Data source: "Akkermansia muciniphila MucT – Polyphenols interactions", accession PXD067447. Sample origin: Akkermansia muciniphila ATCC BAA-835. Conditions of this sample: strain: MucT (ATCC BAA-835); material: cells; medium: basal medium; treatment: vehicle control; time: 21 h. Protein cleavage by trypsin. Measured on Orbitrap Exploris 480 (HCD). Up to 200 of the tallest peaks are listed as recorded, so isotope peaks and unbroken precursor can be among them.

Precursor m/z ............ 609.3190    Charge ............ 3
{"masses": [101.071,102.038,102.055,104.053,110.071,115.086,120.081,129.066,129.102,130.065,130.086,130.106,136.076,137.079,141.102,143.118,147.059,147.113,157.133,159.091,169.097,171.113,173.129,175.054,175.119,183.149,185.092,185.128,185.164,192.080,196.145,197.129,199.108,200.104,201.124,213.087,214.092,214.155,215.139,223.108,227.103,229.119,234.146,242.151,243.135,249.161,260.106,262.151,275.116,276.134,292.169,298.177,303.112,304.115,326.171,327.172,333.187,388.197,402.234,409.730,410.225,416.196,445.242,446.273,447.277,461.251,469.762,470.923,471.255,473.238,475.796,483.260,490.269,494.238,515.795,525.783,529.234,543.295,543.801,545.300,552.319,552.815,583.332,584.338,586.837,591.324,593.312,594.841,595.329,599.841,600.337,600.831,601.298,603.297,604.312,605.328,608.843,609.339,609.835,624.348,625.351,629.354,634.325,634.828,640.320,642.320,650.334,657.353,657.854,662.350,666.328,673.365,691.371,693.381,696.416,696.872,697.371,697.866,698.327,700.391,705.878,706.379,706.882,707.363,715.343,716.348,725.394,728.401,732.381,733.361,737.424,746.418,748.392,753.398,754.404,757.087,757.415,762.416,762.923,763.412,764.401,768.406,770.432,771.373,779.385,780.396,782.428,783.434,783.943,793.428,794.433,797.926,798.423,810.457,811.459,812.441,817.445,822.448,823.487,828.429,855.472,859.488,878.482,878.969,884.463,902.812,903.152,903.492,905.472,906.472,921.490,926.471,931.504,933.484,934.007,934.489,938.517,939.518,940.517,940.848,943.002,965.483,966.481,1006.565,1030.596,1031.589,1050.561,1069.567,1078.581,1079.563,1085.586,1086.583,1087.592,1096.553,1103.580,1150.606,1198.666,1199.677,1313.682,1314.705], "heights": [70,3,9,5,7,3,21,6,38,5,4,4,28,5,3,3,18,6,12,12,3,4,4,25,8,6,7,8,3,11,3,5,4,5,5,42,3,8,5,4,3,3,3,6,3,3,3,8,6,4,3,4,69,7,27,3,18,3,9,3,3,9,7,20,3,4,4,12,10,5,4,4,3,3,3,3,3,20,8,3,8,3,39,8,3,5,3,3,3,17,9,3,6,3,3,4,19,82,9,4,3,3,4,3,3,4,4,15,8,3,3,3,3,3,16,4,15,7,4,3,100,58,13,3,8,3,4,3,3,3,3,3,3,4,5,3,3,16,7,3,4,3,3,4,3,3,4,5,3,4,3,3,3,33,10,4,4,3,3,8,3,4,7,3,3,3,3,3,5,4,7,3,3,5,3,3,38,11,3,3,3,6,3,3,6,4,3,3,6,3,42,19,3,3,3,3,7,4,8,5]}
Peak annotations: 175.12 [y1+ +R] | 262.15 [y2+ +S] | 333.19 [y3+ +A] | 446.27 [y4+ +L] | 583.33 [y5+ +H] | 292.17 [y5++] | 696.42 [y6+ +I] | 810.46 [y7+ +N] | 938.52 [y8+ +Q] | 469.76 [y8++] | 1085.59 [y9+ +F] | 543.30 [y9++] | 1198.67 [y10+ +I] | 599.84 [y10++] | 657.35 [y11++ +D] | 705.88 [y12++ +P] | 762.42 [y13++ +L] | 175.05 [b2+ +CA] | 303.11 [b3+ +Q] | 416.20 [b4+ +L] | 793.43 [y7-NH3+] | 921.49 [y8-NH3+] | 461.25 [y8-NH3++] | 591.32 [y10-NH3++] | 696.87 [y12-H2O++] | 697.37 [y12-NH3++] | 817.45 [y14-H2O++] | 147.06 [a2+] | 275.12 [a3+] | 157.13 [LA-CO internal] | 185.09 [PD-CO internal] | 185.13 [LA internal] | 200.10 [AQ internal] | 201.12 [DI-CO internal] | 213.09 [PD internal] | 214.16 [QL-CO internal] | 229.12 [DI internal] | 242.15 [QL internal] | 276.13 [FQ internal] | 326.17 [LPD internal] | 473.24 [PDIF internal] | 601.30 [PDIFQ internal] | 715.34 [PDIFQN internal] | 101.07 [immonium Q] | 110.07 [immonium H] | 120.08 [immonium F] | 214.09 [PD internal isotope] | 304.12 [b3+ isotope] | 327.17 [LPD internal isotope] | 447.28 [y4+ isotope] | 543.80 [y9++ isotope] | 584.34 [y5+ isotope] | 600.34 [y10++ isotope] | 657.85 [y11++ isotope] | 706.38 [y12++ isotope] | 706.88 [y12++ 2nd isotope] | 716.35 [PDIFQN internal isotope] | 762.92 [y13++ isotope] | 794.43 [y7-NH3+ isotope] | 811.46 [y7+ isotope] | 939.52 [y8+ isotope] | 940.52 [y8+ 2nd isotope] | 1086.58 [y9+ isotope] | 1087.59 [y9+ 2nd isotope] | 1199.68 [y10+ isotope]
Shortlist: {"CAQLPDIFQNIHLASR": "very strong"}
Mods: none
Chemical formula: C80H128N24O23S
Precursor error: +2.6 ppm
Explained intensity: 59%
Bond coverage: 14 of 15
Protein's organism: Akkermansia muciniphila
Measured neutral mass: 1824.935 Da